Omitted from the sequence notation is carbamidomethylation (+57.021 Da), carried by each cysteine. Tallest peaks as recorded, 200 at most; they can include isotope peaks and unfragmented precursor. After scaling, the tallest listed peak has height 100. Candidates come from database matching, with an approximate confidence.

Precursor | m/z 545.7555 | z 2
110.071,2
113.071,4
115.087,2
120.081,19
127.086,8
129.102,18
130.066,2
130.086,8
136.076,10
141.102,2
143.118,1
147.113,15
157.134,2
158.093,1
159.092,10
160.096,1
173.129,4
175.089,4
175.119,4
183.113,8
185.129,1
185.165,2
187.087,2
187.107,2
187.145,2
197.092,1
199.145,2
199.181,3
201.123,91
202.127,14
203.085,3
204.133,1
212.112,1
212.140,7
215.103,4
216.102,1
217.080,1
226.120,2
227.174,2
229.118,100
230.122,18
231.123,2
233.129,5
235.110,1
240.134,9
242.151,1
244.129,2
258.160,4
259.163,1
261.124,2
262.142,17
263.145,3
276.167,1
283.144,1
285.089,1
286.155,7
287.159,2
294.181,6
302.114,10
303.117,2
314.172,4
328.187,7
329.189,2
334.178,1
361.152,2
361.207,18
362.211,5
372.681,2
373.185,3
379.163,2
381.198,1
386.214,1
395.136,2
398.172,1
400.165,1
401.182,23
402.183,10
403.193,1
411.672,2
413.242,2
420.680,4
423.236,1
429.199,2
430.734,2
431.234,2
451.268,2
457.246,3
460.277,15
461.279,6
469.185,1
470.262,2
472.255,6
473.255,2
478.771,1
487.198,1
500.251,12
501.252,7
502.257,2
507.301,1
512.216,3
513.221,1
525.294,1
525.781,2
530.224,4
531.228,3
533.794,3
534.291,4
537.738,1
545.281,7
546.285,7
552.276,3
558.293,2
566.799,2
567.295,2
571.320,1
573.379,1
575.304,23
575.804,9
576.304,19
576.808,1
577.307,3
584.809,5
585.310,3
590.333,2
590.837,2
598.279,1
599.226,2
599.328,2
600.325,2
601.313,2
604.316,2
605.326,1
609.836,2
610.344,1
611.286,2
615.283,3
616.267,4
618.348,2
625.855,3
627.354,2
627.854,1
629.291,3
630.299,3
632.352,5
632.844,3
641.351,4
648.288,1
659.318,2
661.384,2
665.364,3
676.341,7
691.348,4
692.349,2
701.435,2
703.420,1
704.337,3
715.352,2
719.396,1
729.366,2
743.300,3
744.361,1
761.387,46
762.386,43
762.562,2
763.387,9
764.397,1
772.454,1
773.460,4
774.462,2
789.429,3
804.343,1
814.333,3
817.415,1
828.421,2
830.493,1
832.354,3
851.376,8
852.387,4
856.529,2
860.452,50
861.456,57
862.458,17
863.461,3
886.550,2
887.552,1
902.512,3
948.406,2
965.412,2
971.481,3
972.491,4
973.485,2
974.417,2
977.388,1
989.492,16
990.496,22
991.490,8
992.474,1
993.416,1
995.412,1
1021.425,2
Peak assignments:
y(1): 147.113
y(2): 294.181
y(3): 457.246
y(4): 604.316
y(5): 691.348
y(6): 851.376
y(7): 965.412
b(2): 240.134
b(3): 400.165
b(4): 487.198
y(1)-18: 129.102
y(1)-17: 130.086
b(4)-18: 469.185
a(2): 212.140
F immonium: 120.081
Y immonium: 136.076
y(5) iso1: 692.349
Likeliest peptide: [Delta:H(2)C(2)]-VNCSFYFK (toss-up, 40%)

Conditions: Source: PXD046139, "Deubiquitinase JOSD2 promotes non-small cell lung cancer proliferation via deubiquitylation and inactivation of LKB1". Organism: Homo sapiens. Conditions of this sample: material: cell lysate affinity pull-down. The protease used was trypsin. MS/MS on Q Exactive Plus, fragmentation by HCD.